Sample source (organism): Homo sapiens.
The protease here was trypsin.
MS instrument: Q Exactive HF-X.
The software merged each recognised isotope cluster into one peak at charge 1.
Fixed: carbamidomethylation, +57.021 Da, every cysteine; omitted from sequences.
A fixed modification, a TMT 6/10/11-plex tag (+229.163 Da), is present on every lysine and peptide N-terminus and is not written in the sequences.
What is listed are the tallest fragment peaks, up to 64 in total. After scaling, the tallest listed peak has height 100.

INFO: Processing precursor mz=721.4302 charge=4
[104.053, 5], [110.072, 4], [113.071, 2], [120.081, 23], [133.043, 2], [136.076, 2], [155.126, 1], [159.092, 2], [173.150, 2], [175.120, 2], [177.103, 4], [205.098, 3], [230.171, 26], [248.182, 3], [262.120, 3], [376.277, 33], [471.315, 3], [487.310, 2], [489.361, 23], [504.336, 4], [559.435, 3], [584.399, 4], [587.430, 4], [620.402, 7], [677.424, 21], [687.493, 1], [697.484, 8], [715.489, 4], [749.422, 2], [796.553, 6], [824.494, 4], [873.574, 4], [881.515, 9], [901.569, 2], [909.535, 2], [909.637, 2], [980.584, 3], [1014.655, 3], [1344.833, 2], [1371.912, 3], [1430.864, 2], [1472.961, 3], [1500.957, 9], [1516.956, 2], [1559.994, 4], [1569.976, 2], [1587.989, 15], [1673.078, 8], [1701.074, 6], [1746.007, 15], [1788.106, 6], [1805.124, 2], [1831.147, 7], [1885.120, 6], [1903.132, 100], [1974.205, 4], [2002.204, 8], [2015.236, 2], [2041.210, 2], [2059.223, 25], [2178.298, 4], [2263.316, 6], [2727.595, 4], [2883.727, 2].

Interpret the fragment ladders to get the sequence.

With m/z 721.4302 and charge 4+, the precursor has a neutral mass of 2881.692 Da.

y series, C-terminal residue first, counted from water plus a proton (19.018):
y1 376.277: +357.259 = K(+229.16)
y2 489.361: +113.084 = L/I
y3 620.402: +131.041 = M
y4 677.424: +57.022 = G
y5 824.494: +147.070 = F
y6 881.515: +57.021 = G
y7 980.584: +99.069 = V
Delta mass, final y ion to intact peptide (MH+): 1902.11 = a stretch of undetermined residues

With a proton (1.007) as the starting point, the b ladder from the N-terminus reads:
b1 587.430: +586.423 = K(+229.16) with the terminal +229.16
b2 715.489: +128.059 = Q
b3 901.569: +186.080 = W
b4 1014.655: +113.086 = L/I
b5 1371.912: +357.257 = K(+229.16)
b6 1500.957: +129.045 = E
b7 1587.989: +87.032 = S
b8 1701.074: +113.085 = L/I
b9 1788.106: +87.032 = S
b10 1903.132: +115.026 = D
b11 2002.204: +99.072 = V
b12 2059.223: +57.019 = G
b14 2263.316: +204.093 = possibly F + G (order not shown)
What is left from the last b ion to MH+ less water: 601.37 = a stretch of undetermined residues

The match is KQWLKESISDVGFGMLK (calculated mass 2881.691 Da). Note that the steps do not separate L from I.

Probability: 99%
Peak annotations:
104.053  immonium M
120.081  immonium F
159.092  immonium W
177.103  internal GF-CO
205.098  internal GF
230.171  tag ion
262.120  internal GFG
376.277  y1
487.310  internal KE
489.361  y2
559.435  a1
587.430  b1
620.402  y3
677.424  y4
687.493  a2
697.484  b2-H2O
715.489  b2
824.494  y5
873.574  a3
881.515  y6
901.569  b3
980.584  y7
1014.655  b4
1371.912  b5
1472.961  a6
1500.957  b6
1559.994  a7
1569.976  b7-H2O
1587.989  b7
1673.078  a8
1701.074  b8
1788.106  b9
1885.120  b10-H2O
1903.132  b10
1974.205  a11
2002.204  b11
2041.210  b12-H2O
2059.223  b12
2263.316  b14